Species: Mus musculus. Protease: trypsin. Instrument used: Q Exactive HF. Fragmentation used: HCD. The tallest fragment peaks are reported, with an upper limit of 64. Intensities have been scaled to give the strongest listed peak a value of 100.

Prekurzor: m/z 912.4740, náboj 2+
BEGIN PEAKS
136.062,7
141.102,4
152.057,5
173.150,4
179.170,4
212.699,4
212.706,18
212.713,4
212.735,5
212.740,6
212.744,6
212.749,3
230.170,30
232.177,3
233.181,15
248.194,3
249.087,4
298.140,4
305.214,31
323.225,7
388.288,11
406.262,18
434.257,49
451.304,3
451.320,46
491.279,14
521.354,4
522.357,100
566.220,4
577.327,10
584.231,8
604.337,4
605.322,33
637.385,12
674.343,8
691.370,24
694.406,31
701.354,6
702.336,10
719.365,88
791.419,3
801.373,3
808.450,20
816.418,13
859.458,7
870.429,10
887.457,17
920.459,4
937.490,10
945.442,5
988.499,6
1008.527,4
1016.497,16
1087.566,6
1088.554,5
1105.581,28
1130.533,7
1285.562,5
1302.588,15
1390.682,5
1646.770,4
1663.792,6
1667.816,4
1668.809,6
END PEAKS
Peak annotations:
451.320	y1
522.357	y2
637.385	y3
694.406	y4
808.450	y5
937.490	y6
1008.527	y7
1105.581	y8
491.279	b2
605.322	b3
719.365	b4
816.418	b5
887.457	b6
1016.497	b7
1130.533	b8
1302.588	b10
791.419	y5-NH3
920.459	y6-NH3
1087.566	y8-H2O
1088.554	y8-NH3
701.354	b4-H2O
702.336	b4-NH3
870.429	b6-NH3
1285.562	b10-NH3
577.327	a3
691.370	a4
859.458	a6
988.499	a7
298.140	PAE internal
584.231	PAENGD internal
305.214	whole tag
Peptide call: (tmtpro)-DANNPAENGDAK(tmtpro), 99%
Matched intensity: 69%
Observed mass: 1822.933 Da